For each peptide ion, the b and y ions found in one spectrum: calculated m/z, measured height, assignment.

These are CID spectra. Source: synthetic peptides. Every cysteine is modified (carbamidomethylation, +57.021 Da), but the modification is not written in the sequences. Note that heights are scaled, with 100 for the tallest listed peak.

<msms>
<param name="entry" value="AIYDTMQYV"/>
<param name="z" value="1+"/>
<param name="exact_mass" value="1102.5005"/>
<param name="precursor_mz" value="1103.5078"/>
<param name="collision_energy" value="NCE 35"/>
<MZ>463.219 540.249 564.266 641.296 695.307 756.323 823.365 919.387 986.429</MZ>
<y>2 2 6 1 16 2 32 7 100</y>
<label>"b4" "y4" "b5" "y5" "b6" "y6" "b7" "y7" "b8"</label>
</msms>

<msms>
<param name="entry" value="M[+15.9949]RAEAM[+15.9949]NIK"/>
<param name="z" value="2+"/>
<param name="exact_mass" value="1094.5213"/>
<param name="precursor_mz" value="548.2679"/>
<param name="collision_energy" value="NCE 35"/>
<MZ>260.197 261.141 288.134 304.144 361.652 374.240 375.181 418.673 474.750 504.223 521.275 575.261 592.312 721.355 722.296 792.392 836.339 948.493 949.423</MZ>
<y>10 7 2 2 5 34 32 12 29 27 22 5 10 73 20 5 27 100 41</y>
<label>"y2" "y4²⁺" "b5²⁺" "b2" "b6²⁺" "y3" "b3" "b7²⁺" "y8²⁺" "b4" "y4" "b5" "y5" "y6" "b6" "y7" "b7" "y8" "b8"</label>
</msms>

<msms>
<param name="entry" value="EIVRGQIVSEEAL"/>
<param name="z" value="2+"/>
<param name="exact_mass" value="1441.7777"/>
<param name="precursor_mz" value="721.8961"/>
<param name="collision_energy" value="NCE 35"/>
<MZ>332.182 342.202 398.737 461.224 498.303 548.256 555.325 556.309 600.833 620.830 647.325 656.349 683.383 760.409 796.468 895.536 945.489 982.568 1101.590 1111.611 1200.658 1240.653 1311.690</MZ>
<y>3 1 2 3 5 22 1 6 5 52 36 100 8 5 25 69 3 11 3 11 2 8 2</y>
<label>"y3" "b3" "b7²⁺" "y4" "b4" "y5" "b5" "b10²⁺" "y11²⁺" "b11²⁺" "y6" "b12²⁺" "b6" "y7" "b7" "b8" "y9" "b9" "y10" "b10" "y11" "b11" "b12"</label>
</msms>